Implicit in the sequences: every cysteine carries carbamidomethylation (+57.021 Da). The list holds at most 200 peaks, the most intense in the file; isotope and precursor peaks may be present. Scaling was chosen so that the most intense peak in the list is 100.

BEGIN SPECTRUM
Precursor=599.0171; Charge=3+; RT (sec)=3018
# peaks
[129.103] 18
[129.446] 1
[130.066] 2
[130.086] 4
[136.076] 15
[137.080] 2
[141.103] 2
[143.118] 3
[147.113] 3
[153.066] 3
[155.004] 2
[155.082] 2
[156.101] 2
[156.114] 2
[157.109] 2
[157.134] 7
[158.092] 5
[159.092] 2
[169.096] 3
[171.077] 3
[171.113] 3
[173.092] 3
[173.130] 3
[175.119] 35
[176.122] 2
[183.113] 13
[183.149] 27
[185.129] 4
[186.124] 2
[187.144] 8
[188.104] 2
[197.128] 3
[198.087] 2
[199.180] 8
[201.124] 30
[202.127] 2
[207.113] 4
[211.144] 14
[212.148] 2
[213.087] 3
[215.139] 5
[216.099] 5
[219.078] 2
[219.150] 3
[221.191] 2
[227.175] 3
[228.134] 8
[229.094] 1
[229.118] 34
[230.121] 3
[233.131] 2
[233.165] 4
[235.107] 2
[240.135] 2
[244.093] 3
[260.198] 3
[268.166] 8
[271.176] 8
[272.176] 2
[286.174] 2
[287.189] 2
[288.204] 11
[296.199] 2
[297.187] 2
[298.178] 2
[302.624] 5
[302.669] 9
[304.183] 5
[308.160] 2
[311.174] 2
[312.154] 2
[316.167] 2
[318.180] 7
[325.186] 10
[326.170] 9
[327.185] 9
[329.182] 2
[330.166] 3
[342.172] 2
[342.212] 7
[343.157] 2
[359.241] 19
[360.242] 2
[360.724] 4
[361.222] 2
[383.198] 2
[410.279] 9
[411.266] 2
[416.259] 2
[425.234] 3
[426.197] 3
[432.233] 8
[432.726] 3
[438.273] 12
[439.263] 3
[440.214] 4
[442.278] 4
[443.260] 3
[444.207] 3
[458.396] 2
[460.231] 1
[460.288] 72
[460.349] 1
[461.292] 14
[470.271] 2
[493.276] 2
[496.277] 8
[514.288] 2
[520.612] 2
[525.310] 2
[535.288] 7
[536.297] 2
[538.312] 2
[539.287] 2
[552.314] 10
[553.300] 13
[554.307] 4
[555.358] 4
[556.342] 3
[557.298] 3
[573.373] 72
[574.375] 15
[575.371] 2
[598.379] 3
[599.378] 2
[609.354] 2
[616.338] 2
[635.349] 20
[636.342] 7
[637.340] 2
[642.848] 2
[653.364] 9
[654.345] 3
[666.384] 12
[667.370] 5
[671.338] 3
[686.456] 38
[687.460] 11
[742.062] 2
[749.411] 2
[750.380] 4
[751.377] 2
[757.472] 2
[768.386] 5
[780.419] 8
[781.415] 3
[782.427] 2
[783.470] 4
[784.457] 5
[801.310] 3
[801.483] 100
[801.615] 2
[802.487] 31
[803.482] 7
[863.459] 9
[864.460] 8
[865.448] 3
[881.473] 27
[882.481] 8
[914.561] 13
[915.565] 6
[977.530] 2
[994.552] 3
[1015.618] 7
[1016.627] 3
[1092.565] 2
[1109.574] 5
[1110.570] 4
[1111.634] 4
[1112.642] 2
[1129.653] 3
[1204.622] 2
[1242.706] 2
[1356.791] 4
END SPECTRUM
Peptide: IDPLGGLNTLDILTAIR
ID confidence: near certain, 99%
Also possible: none
Modifications: none
Elemental formula: C80H139N21O25
Calculated mass: 1794.0251 Da
Mass error: +2.4 ppm
Matched intensity: 74%
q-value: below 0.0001
Organism: Echinococcus multilocularis
Observed mass: 1794.029 Da
Fragment assignments: 143.118 is internal-LG-CO, 155.082 is internal-TA-H2O, 157.109 is y1-H2O, 157.134 is internal-AI-CO, 158.092 is y1-NH3, 171.113 is internal-LG, 173.092 is internal-TA, 175.119 is y1, 176.122 is y1 M+1, 183.149 is internal-PL-CO, 185.129 is internal-AI, 187.144 is internal-TL-CO, 188.104 is internal-NT-CO, 197.128 is internal-TL-H2O, 198.087 is internal-NT-H2O, 199.180 is internal-IL-CO, 201.124 is a2, 202.127 is a2 M+1, 211.144 is internal-PL, 212.148 is internal-PL M+1, 213.087 is internal-DP, 215.139 is internal-TL, 216.099 is internal-NT, 227.175 is internal-IL, 228.134 is internal-LN, 229.118 is b2, 230.121 is b2 M+1, 268.166 is internal-PLG, 271.176 is y2-NH3, 286.174 is internal-LTA, 287.189 is y5²⁺, 288.204 is y2, 298.178 is a3, 308.160 is b3-H2O, 311.174 is internal-LNT-H2O, 312.154 is internal-TLD-H2O, 325.186 is internal-PLGG, 326.170 is b3, 329.182 is internal-LNT, 330.166 is internal-TLD, 342.212 is y3-NH3, 359.241 is y3, 360.242 is y3 M+1, 438.273 is internal-PLGGL, 439.263 is b4, 442.278 is y4-H2O, 443.260 is y4-NH3, 444.207 is internal-NTLD, 460.288 is y4, 461.292 is y4 M+1, 496.277 is b5, 535.288 is b6-H2O, 536.297 is b6-H2O M+1, 552.314 is internal-PLGGLN, 553.300 is b6, 554.307 is b6 M+1, 555.358 is y5-H2O, 556.342 is y5-NH3, 573.373 is y5, 574.375 is y5 M+1, 666.384 is b7, 686.456 is y6, 687.460 is y6 M+1, 780.419 is b8, 781.415 is b8 M+1, 783.470 is y7-H2O, 784.457 is y7-NH3, 801.483 is y7, 802.487 is y7 M+1, 863.459 is b9-H2O, 864.460 is b9-H2O M+1, 881.473 is b9, 882.481 is b9 M+1, 914.561 is y8, 915.565 is y8 M+1, 977.530 is b10-NH3, 994.552 is b10, 1015.618 is y9, 1016.627 is y9 M+1, 1092.565 is b11-NH3, 1109.574 is b11, 1110.570 is b11 M+1, 1111.634 is y10-H2O, 1112.642 is y10-H2O M+1, 1129.653 is y10, 1356.791 is y13

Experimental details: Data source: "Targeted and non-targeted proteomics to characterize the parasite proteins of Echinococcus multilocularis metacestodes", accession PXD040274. Sample organism: Echinococcus multilocularis. Sample details: material: metacestode vesicle tissue; method: nanoLC C18, Q Exactive, data-dependent label-free. The proteins had been digested by trypsin. Ions fragmented via HCD.